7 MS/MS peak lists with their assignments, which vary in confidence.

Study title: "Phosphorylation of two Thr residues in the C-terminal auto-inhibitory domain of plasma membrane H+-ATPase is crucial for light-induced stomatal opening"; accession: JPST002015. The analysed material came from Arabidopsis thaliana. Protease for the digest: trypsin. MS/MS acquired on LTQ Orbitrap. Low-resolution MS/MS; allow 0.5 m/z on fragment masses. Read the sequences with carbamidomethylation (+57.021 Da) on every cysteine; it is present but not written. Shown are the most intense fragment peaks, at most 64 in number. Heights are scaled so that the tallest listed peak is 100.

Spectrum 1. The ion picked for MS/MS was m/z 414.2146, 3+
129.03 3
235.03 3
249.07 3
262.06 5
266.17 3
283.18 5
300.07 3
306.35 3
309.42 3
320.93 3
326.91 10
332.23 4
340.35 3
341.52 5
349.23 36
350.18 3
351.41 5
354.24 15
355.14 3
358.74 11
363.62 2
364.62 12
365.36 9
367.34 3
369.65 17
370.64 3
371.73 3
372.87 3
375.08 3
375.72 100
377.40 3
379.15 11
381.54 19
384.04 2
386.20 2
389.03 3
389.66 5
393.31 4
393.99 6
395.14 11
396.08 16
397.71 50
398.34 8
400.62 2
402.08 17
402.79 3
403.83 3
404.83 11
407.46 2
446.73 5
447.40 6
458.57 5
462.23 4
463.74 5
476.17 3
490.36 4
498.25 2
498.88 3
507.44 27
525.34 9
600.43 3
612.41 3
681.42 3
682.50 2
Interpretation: KVPSLSS[+79.9663]LSSR 90%; alternatively KVPSLS[+79.9663]SLSSR 5%
The fragments leave the site open.
Elemental formula: C49H90N15O20P | Monoisotopic mass: 1239.6224 Da | Share of listed intensity explained: 30% | Precursor neutral mass: 1239.622 Da
Fragment assignments (best match):
129.03 3 none
235.03 3 none
249.07 3 none
262.06 5 y2
266.17 3 none
283.18 5 none
300.07 3 none
306.35 3 none
309.42 3 none
320.93 3 none
326.91 10 none
332.23 4 none
340.35 3 none
341.52 5 none
349.23 36 y3
350.18 3 y3 iso1
351.41 5 none
354.24 15 none
355.14 3 none
358.74 11 y6²⁺
363.62 2 none
364.62 12 none
365.36 9 none
367.34 3 none
369.65 17 none
370.64 3 none
371.73 3 none
372.87 3 none
375.08 3 none
375.72 100 none
377.40 3 none
379.15 11 none
381.54 19 none
384.04 2 none
386.20 2 none
389.03 3 none
389.66 5 none
393.31 4 none
393.99 6 none
395.14 11 b4-NH3
396.08 16 none
397.71 50 b8-H3PO4²⁺
398.34 8 none
400.62 2 none
402.08 17 none
402.79 3 none
403.83 3 none
404.83 11 none
407.46 2 none
446.73 5 none
447.40 6 none
458.57 5 none
462.23 4 y4
463.74 5 none
476.17 3 none
490.36 4 none
498.25 2 none
498.88 3 none
507.44 27 y9²⁺
525.34 9 b5
600.43 3 none
612.41 3 b6
681.42 3 b7-H3PO4
682.50 2 none

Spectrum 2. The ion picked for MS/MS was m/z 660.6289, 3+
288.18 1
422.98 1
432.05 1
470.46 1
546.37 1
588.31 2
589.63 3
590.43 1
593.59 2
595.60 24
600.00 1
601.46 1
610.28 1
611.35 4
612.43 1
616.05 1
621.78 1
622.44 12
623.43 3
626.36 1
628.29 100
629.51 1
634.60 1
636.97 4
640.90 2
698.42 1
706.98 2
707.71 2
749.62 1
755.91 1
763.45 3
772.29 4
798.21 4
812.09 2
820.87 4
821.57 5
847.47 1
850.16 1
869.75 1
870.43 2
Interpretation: LKDLS[+79.9663]ASQDS[+79.9663]TKEELR 40%; alternatively LKDLS[+79.9663]AS[+79.9663]QDSTKEELR 20%; alternatively LKDLS[+79.9663]ASQDST[+79.9663]KEELR 15%; alternatively LKDLSAS[+79.9663]QDS[+79.9663]TKEELR 15%
The fragments leave the site open.
Precursor neutral mass: 1978.865 Da
Fragment assignments (best match):
288.18 1 none
422.98 1 none
432.05 1 none
470.46 1 none
546.37 1 none
588.31 2 none
589.63 3 none
590.43 1 none
593.59 2 none
595.60 24 none
600.00 1 none
601.46 1 none
610.28 1 none
611.35 4 none
612.43 1 none
616.05 1 none
621.78 1 none
622.44 12 none
623.43 3 none
626.36 1 none
628.29 100 p-H3PO4³⁺
629.51 1 none
634.60 1 none
636.97 4 y10²⁺
640.90 2 none
698.42 1 none
706.98 2 y12-H3PO4²⁺
707.71 2 none
749.62 1 none
755.91 1 none
763.45 3 y13-H3PO4²⁺
772.29 4 none
798.21 4 b14-H3PO4²⁺
812.09 2 none
820.87 4 y14-H3PO4²⁺
821.57 5 none
847.47 1 none
850.16 1 none
869.75 1 none
870.43 2 none

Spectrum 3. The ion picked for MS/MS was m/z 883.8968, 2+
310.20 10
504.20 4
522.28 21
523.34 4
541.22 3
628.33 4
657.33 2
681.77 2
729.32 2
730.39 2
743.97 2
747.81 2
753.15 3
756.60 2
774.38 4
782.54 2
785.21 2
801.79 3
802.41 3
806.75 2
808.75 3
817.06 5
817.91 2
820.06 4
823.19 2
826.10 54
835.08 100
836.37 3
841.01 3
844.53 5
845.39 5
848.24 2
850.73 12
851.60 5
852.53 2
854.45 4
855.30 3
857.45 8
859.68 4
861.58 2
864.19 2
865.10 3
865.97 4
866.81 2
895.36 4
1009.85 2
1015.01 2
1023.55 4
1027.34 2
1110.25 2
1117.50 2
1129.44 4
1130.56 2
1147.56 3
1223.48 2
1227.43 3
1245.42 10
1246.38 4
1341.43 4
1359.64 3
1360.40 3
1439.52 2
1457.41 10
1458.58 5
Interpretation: SSSS[+79.9663]DLSKPYIPDYK 50%; alternatively SSS[+79.9663]SDLSKPYIPDYK 20%; alternatively S[+79.9663]SSSDLSKPYIPDYK 15%; alternatively SS[+79.9663]SSDLSKPYIPDYK 10%
The fragments leave the site open.
Precursor neutral mass: 1765.779 Da
Fragment assignments (best match):
310.20 10 y2
504.20 4 y4-H2O
522.28 21 y4
523.34 4 y4 iso1
541.22 3 none
628.33 4 none
657.33 2 b6
681.77 2 none
729.32 2 none
730.39 2 none
743.97 2 none
747.81 2 none
753.15 3 none
756.60 2 none
774.38 4 b8-H3PO4
782.54 2 none
785.21 2 none
801.79 3 none
802.41 3 none
806.75 2 none
808.75 3 none
817.06 5 none
817.91 2 none
820.06 4 none
823.19 2 none
826.10 54 none
835.08 100 p-H3PO4²⁺
836.37 3 none
841.01 3 none
844.53 5 none
845.39 5 none
848.24 2 none
850.73 12 none
851.60 5 none
852.53 2 none
854.45 4 none
855.30 3 none
857.45 8 none
859.68 4 none
861.58 2 none
864.19 2 none
865.10 3 none
865.97 4 none
866.81 2 none
895.36 4 y7
1009.85 2 none
1015.01 2 none
1023.55 4 y8
1027.34 2 none
1110.25 2 none
1117.50 2 none
1129.44 4 none
1130.56 2 none
1147.56 3 b11-H3PO4
1223.48 2 none
1227.43 3 b11-H2O
1245.42 10 b11
1246.38 4 b11 iso1
1341.43 4 none
1359.64 3 b13-H3PO4
1360.40 3 none
1439.52 2 b13-H2O
1457.41 10 b13
1458.58 5 b13 iso1

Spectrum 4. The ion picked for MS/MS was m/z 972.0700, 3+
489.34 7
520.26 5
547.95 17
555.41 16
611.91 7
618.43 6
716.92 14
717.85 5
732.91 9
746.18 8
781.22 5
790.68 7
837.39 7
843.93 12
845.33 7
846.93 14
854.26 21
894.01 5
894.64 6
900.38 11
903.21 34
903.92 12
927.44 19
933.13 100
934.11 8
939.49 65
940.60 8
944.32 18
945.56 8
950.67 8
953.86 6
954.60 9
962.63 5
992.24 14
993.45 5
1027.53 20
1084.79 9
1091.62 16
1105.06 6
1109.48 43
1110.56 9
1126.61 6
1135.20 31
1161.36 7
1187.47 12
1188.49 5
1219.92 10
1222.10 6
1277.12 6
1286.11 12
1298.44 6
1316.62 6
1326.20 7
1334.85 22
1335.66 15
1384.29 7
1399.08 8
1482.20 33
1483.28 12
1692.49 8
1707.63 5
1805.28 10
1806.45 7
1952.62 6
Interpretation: [-17.0265]-QGYS[+79.9663]FSEQDDDFPLIFDTQENEKV 80%; alternatively [-17.0265]-QGYSFS[+79.9663]EQDDDFPLIFDTQENEKV 15%
The fragments leave the site open.
Precursor neutral mass: 2913.188 Da
Fragment assignments (best match):
489.34 7 y4
520.26 5 none
547.95 17 b5-H3PO4
555.41 16 y9²⁺
611.91 7 y10²⁺
618.43 6 y5
716.92 14 y12²⁺
717.85 5 none
732.91 9 b6 or b12-H2O²⁺
746.18 8 y6
781.22 5 none
790.68 7 none
837.39 7 none
843.93 12 none
845.33 7 none
846.93 14 b14²⁺
854.26 21 b15-H3PO4²⁺
894.01 5 none
894.64 6 none
900.38 11 none
903.21 34 b15²⁺
903.92 12 none
927.44 19 none
933.13 100 none
934.11 8 none
939.49 65 p-H3PO4³⁺
940.60 8 none
944.32 18 y8-H2O
945.56 8 none
950.67 8 none
953.86 6 y16-H2O²⁺
954.60 9 none
962.63 5 none
992.24 14 none
993.45 5 none
1027.53 20 none
1084.79 9 b18²⁺
1091.62 16 y18²⁺
1105.06 6 b9
1109.48 43 y9
1110.56 9 y9 iso1
1126.61 6 none
1135.20 31 y19²⁺
1161.36 7 none
1187.47 12 none
1188.49 5 none
1219.92 10 none
1222.10 6 none
1277.12 6 none
1286.11 12 b22-H3PO4²⁺
1298.44 6 none
1316.62 6 none
1326.20 7 none
1334.85 22 b22²⁺
1335.66 15 none
1384.29 7 b12-H3PO4
1399.08 8 b23²⁺
1482.20 33 b12
1483.28 12 b12 iso1
1692.49 8 b14
1707.63 5 b15-H3PO4
1805.28 10 none
1806.45 7 none
1952.62 6 b16

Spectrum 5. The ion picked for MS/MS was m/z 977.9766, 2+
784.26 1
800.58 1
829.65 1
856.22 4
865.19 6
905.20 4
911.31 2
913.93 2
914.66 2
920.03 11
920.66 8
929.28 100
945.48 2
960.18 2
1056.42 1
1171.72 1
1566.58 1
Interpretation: unidentified
Precursor neutral mass: 1953.939 Da

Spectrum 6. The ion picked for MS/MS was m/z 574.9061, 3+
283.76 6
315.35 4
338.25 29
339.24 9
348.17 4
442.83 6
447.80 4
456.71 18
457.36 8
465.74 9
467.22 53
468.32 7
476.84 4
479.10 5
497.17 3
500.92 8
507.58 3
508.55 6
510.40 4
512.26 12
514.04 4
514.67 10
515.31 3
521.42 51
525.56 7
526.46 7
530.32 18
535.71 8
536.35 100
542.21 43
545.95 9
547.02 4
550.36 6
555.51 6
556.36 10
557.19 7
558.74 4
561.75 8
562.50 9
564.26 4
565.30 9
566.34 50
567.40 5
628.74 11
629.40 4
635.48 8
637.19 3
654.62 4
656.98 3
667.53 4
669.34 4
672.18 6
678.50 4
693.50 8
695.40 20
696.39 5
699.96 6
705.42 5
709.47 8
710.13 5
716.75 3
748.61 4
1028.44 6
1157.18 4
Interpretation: SYHIS[+79.9663]SSDAEVEYR 35%; alternatively SYHISS[+79.9663]SDAEVEYR 25%; alternatively SYHISSS[+79.9663]DAEVEYR 20%; alternatively S[+79.9663]YHISSSDAEVEYR 15%
The fragments leave the site open.
Protein's organism: Arabidopsis thaliana | Precursor neutral mass: 1721.696 Da
Fragment assignments (best match):
283.76 6 y4²⁺
315.35 4 none
338.25 29 y2
339.24 9 none
348.17 4 y5²⁺
442.83 6 none
447.80 4 none
456.71 18 none
457.36 8 none
465.74 9 b9-H3PO4²⁺
467.22 53 y3
468.32 7 y3 iso1
476.84 4 none
479.10 5 none
497.17 3 none
500.92 8 none
507.58 3 none
508.55 6 none
510.40 4 none
512.26 12 none
514.04 4 none
514.67 10 b9²⁺
515.31 3 none
521.42 51 none
525.56 7 none
526.46 7 none
530.32 18 b10-H3PO4²⁺
535.71 8 none
536.35 100 none
542.21 43 p-H3PO4³⁺
545.95 9 y13³⁺
547.02 4 none
550.36 6 none
555.51 6 none
556.36 10 none
557.19 7 none
558.74 4 none
561.75 8 none
562.50 9 none
564.26 4 none
565.30 9 none
566.34 50 y4
567.40 5 y4 iso1
628.74 11 b11²⁺
629.40 4 none
635.48 8 none
637.19 3 none
654.62 4 none
656.98 3 none
667.53 4 none
669.34 4 none
672.18 6 none
678.50 4 none
693.50 8 b12²⁺
695.40 20 y5
696.39 5 y5 iso1
699.96 6 none
705.42 5 none
709.47 8 none
710.13 5 none
716.75 3 none
748.61 4 none
1028.44 6 b9
1157.18 4 none

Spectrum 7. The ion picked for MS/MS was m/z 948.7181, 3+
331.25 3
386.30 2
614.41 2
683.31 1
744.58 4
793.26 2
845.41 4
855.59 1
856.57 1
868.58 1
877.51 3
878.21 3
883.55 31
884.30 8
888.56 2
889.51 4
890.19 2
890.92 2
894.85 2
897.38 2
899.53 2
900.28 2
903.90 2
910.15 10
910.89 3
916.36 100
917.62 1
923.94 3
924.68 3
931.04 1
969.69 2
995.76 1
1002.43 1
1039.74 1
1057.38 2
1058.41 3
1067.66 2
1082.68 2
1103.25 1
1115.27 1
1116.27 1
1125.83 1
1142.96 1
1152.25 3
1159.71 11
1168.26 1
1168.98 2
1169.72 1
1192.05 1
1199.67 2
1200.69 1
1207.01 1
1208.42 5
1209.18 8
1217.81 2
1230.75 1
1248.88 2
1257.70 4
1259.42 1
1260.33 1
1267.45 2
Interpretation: RGGDVES[+79.9663]GKS[+79.9663]EHADSDSDTFYIPSK 90%
Elemental formula: C112H172N32O51P2 | Monoisotopic mass: 2843.1324 Da | Share of listed intensity explained: 43% | Precursor neutral mass: 2843.132 Da
Fragment assignments:
331.25 3 y3
386.30 2 none
614.41 2 none
683.31 1 none
744.58 4 none
793.26 2 none
845.41 4 b16-H3PO4²⁺
855.59 1 none
856.57 1 none
868.58 1 none
877.51 3 none
878.21 3 none
883.55 31 none
884.30 8 none
888.56 2 none
889.51 4 none
890.19 2 none
890.92 2 none
894.85 2 none
897.38 2 none
899.53 2 none
900.28 2 none
903.90 2 none
910.15 10 none
910.89 3 none
916.36 100 p-H3PO4³⁺
917.62 1 none
923.94 3 none
924.68 3 none
931.04 1 none
969.69 2 none
995.76 1 none
1002.43 1 none
1039.74 1 none
1057.38 2 y9
1058.41 3 none
1067.66 2 none
1082.68 2 none
1103.25 1 none
1115.27 1 none
1116.27 1 none
1125.83 1 none
1142.96 1 none
1152.25 3 b21-H3PO4²⁺
1159.71 11 none
1168.26 1 none
1168.98 2 none
1169.72 1 none
1192.05 1 none
1199.67 2 none
1200.69 1 none
1207.01 1 none
1208.42 5 b22-H3PO4²⁺
1209.18 8 none
1217.81 2 none
1230.75 1 none
1248.88 2 none
1257.70 4 none
1259.42 1 none
1260.33 1 none
1267.45 2 none